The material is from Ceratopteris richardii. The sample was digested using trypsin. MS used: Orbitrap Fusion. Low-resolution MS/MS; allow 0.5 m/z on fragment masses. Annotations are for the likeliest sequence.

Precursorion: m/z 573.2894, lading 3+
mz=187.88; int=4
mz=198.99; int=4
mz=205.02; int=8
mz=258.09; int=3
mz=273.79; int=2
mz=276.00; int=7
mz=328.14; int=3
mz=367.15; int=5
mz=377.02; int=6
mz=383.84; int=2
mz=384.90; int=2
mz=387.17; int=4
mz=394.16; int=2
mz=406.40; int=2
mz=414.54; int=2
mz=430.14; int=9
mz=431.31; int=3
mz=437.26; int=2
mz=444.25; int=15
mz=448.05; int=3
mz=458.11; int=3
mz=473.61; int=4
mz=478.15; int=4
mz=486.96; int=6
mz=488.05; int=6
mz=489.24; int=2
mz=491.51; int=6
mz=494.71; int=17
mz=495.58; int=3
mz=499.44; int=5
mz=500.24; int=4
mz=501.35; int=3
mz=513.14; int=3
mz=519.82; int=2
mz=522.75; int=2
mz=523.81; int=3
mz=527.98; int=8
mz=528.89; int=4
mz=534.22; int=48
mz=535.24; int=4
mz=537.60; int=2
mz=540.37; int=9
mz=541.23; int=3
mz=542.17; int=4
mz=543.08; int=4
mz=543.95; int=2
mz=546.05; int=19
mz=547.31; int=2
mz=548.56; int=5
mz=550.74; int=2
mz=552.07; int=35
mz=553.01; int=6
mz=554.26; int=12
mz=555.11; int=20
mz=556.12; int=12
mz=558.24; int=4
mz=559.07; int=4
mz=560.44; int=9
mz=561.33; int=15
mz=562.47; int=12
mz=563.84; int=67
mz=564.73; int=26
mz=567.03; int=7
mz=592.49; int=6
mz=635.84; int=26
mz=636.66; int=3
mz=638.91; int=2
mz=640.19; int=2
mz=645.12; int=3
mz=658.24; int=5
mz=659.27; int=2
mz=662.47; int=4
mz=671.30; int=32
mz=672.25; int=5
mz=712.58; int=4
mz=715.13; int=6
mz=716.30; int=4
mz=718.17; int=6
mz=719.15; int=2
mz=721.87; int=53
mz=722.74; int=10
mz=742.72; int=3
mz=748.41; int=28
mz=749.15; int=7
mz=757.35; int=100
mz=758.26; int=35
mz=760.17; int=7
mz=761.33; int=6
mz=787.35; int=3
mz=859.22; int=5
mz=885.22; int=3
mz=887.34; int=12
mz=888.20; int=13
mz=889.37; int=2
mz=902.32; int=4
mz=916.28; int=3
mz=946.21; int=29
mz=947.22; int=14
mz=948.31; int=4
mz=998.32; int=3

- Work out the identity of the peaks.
  b2 205.02 | b3 276.00 | b5-18 430.14 | b5-18 iso1 431.31 | b10^2 444.25 | y6 560.44 | y14^2 635.84 | y15^2 671.30 | y16^2 721.87 | y17-18^2 748.41 | y17^2 757.35 | b10 887.34

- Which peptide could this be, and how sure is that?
  1) GM[Oxidation]ATASSAHGLGTAALSAK - 99%

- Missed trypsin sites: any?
  None.

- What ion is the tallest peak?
  What appears at m/z 757.35 is y17^2, namely the last 17 residues (ATASSAHGLGTAALSAK), charge 2+.

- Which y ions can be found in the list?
  y6, y14, y15, y16 and y17.